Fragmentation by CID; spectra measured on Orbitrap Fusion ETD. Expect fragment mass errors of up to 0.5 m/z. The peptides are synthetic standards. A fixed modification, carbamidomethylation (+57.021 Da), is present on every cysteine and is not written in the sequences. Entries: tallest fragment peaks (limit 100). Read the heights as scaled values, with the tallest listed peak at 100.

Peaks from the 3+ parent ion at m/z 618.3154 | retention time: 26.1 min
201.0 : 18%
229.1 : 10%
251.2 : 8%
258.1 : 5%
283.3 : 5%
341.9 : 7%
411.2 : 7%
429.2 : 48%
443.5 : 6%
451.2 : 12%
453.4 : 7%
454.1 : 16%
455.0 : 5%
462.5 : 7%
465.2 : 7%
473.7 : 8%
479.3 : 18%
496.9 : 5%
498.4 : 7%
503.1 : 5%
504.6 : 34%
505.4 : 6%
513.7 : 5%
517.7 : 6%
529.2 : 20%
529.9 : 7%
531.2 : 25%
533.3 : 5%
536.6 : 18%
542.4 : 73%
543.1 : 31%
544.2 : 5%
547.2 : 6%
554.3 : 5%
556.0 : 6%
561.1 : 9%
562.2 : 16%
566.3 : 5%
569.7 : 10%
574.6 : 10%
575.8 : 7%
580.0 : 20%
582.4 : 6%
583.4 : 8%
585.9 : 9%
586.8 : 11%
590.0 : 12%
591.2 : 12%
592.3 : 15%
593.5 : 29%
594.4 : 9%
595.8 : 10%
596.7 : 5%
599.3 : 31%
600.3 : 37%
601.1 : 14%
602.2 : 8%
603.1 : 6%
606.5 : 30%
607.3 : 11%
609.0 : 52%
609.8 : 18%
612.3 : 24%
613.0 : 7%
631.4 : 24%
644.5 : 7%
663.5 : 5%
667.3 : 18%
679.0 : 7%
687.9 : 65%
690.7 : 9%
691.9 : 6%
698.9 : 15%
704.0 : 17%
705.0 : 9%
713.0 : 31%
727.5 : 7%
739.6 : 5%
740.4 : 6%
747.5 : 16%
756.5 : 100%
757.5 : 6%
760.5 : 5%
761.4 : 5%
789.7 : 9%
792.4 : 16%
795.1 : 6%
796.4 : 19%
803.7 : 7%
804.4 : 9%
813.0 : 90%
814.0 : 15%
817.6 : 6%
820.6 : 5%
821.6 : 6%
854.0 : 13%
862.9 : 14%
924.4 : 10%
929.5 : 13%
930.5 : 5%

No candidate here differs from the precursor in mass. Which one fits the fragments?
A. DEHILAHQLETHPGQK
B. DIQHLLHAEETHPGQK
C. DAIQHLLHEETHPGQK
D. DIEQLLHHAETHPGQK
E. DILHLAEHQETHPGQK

Pick E, DILHLAEHQETHPGQK.

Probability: 0.99
Annotation: 429.2: y4 | 566.3: y5 | 667.3: y6 | 796.4: y7 | 924.4: y8 | 531.2: y9^2+ | 595.8: y10^2+ | 631.4: y11^2+ | 687.9: y12^2+ | 756.5: y13^2+ | 504.6: y13^3+ | 813.0: y14^2+ | 542.4: y14^3+ | 229.1: b2 | 479.3: b4 | 592.3: b5 | 663.5: b6 | 792.4: b7 | 929.5: b8 | 529.2: b9^2+ | 644.5: b11^2+ | 713.0: b12^2+ | 761.4: b13^2+ | 789.7: b14^2+ | 854.0: b15^2+ | 704.0: b12-H2O^2+ | 201.0: a2 | 930.5: b8 isotope